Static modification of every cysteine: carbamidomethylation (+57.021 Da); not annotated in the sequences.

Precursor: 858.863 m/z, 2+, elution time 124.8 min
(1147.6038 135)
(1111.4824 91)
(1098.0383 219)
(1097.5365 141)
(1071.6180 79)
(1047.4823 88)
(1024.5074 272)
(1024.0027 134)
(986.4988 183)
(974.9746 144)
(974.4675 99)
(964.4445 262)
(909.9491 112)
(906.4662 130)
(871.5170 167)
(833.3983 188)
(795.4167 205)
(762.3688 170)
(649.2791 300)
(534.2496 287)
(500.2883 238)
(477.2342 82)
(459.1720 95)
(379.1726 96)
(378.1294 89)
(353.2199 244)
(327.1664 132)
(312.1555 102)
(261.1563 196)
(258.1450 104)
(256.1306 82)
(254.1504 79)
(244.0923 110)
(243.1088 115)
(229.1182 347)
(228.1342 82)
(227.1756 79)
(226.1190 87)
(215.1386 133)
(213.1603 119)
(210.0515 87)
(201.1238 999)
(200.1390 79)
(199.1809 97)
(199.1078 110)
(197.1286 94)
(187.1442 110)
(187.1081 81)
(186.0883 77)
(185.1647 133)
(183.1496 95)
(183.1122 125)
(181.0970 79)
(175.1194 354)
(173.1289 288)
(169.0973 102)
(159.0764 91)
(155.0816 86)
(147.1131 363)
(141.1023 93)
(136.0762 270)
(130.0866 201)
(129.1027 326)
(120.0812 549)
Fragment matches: imm. F at 120.0812, y1-H2O at 129.1027, y1-NH3 at 130.0866, y1 at 147.1131, a2 at 201.1238, b2 at 229.1182, y2 at 261.1563, int DDF at 378.1294, b4 at 459.1720, y4 at 477.2342, y5 at 534.2496, y6 at 649.2791, y7 at 762.3688, y8 at 833.3983, y9 at 964.4445, y10-CH4SO at 1047.4823, y10 at 1111.4824
Rank 1: DIDDFM(+15.99)MALDGSENK [0.98]
Chemical formula: C70H109N17O29S2
Theoretical neutral mass: 1715.7019 Da
Backbone bonds with an ion: 11 of 14
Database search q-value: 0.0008
Organism: Caenorhabditis elegans
Measured neutral mass: 1715.711 Da
Order not fixed by the main ion series: D1-I2, S12-E13

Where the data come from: Species in the dataset: Caenorhabditis elegans and Homo sapiens. Digested with trypsin. MS instrument: Q Exactive HF | fragmentation: HCD.